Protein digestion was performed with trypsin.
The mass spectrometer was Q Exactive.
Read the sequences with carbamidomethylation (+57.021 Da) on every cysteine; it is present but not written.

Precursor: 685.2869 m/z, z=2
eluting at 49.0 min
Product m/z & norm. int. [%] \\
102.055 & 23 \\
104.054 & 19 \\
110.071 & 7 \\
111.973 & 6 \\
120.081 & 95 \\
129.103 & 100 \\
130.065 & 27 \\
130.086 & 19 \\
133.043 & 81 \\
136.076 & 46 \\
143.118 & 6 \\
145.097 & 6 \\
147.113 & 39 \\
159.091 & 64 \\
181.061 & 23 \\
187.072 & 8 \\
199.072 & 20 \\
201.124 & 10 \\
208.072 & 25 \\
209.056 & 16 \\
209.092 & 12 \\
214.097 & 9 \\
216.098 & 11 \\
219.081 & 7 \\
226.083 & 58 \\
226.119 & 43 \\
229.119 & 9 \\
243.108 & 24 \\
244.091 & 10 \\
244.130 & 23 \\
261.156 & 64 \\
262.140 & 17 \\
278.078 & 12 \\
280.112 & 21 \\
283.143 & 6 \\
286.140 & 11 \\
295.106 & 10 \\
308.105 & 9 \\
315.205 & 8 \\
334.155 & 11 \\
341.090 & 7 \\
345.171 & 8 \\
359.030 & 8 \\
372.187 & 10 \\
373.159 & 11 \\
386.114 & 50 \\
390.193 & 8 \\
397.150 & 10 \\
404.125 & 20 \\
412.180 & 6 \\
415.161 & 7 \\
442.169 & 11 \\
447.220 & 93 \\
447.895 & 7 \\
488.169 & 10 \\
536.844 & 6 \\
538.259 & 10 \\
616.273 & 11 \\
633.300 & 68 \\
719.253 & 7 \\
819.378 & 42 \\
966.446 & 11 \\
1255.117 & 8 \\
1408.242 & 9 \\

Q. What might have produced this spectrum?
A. {"ENCFWWGENK": "99%"}

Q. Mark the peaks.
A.
  102.055 a1+
  120.081 immonium F
  129.103 y1-H2O+
  130.086 y1-NH3+
  133.043 immonium C(cam)
  147.113 y1+
  159.091 immonium W
  187.072 int. GE
  216.098 a2+
  226.083 b2-H2O+
  244.091 b2+
  244.130 y2-NH3+
  261.156 y2+
  280.112 int. CF-CO
  308.105 int. CF
  334.155 int. FW
  372.187 y3-H2O+
  386.114 b3-H2O+
  390.193 y3+
  404.125 b3+
  447.220 y4+
  616.273 y5-NH3+
  633.300 y5+
  719.253 b5-H2O+
  819.378 y6+
  966.446 y7+